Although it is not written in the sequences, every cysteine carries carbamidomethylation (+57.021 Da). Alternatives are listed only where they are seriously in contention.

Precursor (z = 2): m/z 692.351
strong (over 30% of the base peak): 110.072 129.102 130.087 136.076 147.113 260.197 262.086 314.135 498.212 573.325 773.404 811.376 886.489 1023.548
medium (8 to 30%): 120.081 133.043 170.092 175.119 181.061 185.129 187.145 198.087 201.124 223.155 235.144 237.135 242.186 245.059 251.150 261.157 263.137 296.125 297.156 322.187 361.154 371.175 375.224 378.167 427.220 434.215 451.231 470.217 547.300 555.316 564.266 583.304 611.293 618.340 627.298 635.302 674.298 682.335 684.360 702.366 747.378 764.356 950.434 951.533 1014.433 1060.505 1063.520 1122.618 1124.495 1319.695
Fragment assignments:
260.197	y2+
262.086	b2+
147.113	y1+
129.102	y1-H2O+
573.325	y5+
1023.548	y9+
110.072	Imm-H
130.087	y1-NH3+
773.404	y7+
886.489	y8+
811.376	b7+
314.135	internal-PTD
498.212	b4+
322.187	internal-HLA
747.378	b7-CH4SO+
251.150	internal-HL
361.154	b3+
611.293	b5+
451.231	internal-HLAE
434.215	b4-CH4SO+
682.335	b6+
1060.505	b10-CH4SO+
198.087	b2-CH4SO+
547.300	b5-CH4SO+
1124.495	b10+
684.360	y6-H2O+
375.224	y3+
296.125	internal-PTD-H2O
297.156	b3-CH4SO+
237.135	internal-VH
583.304	a5+
470.217	a4+
242.186	y2-H2O+
223.155	internal-HL-CO
618.340	b6-CH4SO+
702.366	y6+
245.059	b2-NH3+
427.220	internal-PTDL
555.316	y5-H2O+
1122.618	y10+
185.129	internal-LA
Proposed peptide: NM[+15.9949]VHLAEPTDLK, confident
Calculated monoisotopic mass: 1382.6864 Da
From protein: Pentatricopeptide repeat-containing protein 2, mitochondrial-like (LOC118265653, A0A2H1VPG8)
Location: 85-96
Species: Spodoptera frugiperda
Neutral mass: 1382.687 Da
Order not fixed by the main ion series: N1-M2, P8-T9

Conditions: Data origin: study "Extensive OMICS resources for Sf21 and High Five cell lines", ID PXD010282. Organisms in this study: Spodoptera frugiperda and Trichoplusia ni. Conditions of this sample: strain: Sf21; material: cells; extract: tryptic peptides, high pH reversed-phase prefractionated; method: MaxQuant Andromeda peak list, HCD FTMS. The protease here was trypsin. Fragments with a clear isotope pattern were recalculated as singly charged ions.